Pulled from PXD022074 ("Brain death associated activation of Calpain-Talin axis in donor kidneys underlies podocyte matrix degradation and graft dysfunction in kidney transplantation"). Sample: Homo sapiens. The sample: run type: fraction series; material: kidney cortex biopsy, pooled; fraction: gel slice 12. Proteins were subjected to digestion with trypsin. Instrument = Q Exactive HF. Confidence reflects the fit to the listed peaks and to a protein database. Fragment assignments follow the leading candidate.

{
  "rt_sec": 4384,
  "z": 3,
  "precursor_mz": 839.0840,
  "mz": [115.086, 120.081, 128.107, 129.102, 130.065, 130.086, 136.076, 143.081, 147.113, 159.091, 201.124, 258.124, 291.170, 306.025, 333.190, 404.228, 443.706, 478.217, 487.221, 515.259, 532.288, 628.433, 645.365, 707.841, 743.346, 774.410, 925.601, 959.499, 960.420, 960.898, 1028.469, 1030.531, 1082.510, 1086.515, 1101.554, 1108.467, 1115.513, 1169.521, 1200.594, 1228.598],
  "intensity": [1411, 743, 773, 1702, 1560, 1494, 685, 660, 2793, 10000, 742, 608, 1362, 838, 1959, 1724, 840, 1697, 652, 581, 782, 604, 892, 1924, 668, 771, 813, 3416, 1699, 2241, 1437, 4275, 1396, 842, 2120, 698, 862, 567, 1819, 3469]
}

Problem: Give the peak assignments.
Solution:
  115.086 a(2)
  129.102 y(1)-H2O
  130.086 y(1)-NH3
  143.081 b(2)
  147.113 y(1)
  159.091 immonium W
  201.124 internal SL
  258.124 internal WA
  333.190 y(2)
  404.228 y(3)
  515.259 y(4)-NH3
  532.288 y(4)
  645.365 y(5)
  707.841 b(13)^2
  774.410 y(6)
  959.499 y(8)
  1028.469 b(10)
  1030.531 y(9)
  1101.554 y(10)
  1115.513 b(11)
  1200.594 a(12)
  1228.598 b(12)

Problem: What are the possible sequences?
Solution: AAPGDRTMLDSLWAAGQELQAWK 99%

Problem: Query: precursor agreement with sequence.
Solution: Theoretical m/z = 839.0848, thus error = -0.9 ppm.

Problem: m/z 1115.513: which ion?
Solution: It is b(11) at m/z 1115.513: the first 11 residues (AAPGDRTMLDS), charge 1+.